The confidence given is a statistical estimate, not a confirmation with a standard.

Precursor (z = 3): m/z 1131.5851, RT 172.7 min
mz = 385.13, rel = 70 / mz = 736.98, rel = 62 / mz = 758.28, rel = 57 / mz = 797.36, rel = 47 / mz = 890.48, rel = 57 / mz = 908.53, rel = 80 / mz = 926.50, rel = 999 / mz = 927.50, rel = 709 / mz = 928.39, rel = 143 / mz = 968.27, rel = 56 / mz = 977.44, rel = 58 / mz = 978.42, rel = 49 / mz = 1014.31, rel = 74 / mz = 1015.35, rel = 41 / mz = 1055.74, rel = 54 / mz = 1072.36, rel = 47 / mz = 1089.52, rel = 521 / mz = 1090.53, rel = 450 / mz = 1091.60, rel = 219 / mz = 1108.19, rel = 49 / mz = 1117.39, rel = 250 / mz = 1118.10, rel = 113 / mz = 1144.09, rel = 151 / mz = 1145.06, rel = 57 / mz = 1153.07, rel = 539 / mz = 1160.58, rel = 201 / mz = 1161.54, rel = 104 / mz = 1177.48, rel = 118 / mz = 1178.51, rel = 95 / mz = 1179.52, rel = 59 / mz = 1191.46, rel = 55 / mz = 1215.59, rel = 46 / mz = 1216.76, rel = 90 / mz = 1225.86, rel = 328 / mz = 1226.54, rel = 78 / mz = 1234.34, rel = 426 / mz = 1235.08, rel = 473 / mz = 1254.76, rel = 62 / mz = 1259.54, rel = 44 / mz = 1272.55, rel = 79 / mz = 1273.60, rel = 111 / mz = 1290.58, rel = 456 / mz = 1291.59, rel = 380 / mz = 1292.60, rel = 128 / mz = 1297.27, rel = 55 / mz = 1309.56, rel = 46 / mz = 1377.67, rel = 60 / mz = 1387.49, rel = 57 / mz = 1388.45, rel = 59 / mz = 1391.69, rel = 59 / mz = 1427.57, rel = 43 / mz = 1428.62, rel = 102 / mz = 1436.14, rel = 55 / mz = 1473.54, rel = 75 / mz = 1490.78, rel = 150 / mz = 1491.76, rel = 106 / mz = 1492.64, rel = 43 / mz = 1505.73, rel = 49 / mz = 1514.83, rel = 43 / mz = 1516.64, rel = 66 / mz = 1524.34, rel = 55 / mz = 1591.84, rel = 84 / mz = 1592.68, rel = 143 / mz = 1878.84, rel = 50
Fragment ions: [(385.13, "y3"), (890.48, "b7"), (908.53, "y9-18"), (926.50, "y9"), (927.50, "y9 M+1"), (977.44, "b8"), (1089.52, "y10"), (1108.19, "b21-18(2+)"), (1117.39, "b21(2+)"), (1153.07, "b22(2+)"), (1160.58, "y11"), (1161.54, "y11 M+1"), (1191.46, "b10"), (1234.34, "b23(2+)"), (1272.55, "b11-18"), (1273.60, "y12 or b11-17"), (1290.58, "b11"), (1291.59, "b11 M+1"), (1391.69, "b12"), (1490.78, "b13"), (1491.76, "b13 M+1"), (1591.84, "b14")]
Best candidate: (tmt)-ASNGMEASITVTVTGTQGANLAYPAGSTQPIR (0.90)
Error: +2.7 ppm
Backbone bonds with an ion: 11 of 31
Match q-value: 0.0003
Source protein: Basement membrane-specific heparan sulfate proteoglycan core protein (HSPG2, P98160)
Location: 2313-2344
Order not shown by the fragments: A1-A7, I9-T10, G15-L21, P24-Q29, P30-R32

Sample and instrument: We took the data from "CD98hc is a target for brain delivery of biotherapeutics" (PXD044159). Species of origin: Homo sapiens. The protein sample was treated with trypsin for digestion. Mass spectrometer: Orbitrap Fusion. Fragmentation method: CID. The fragment scans are low resolution (about ±0.5 m/z).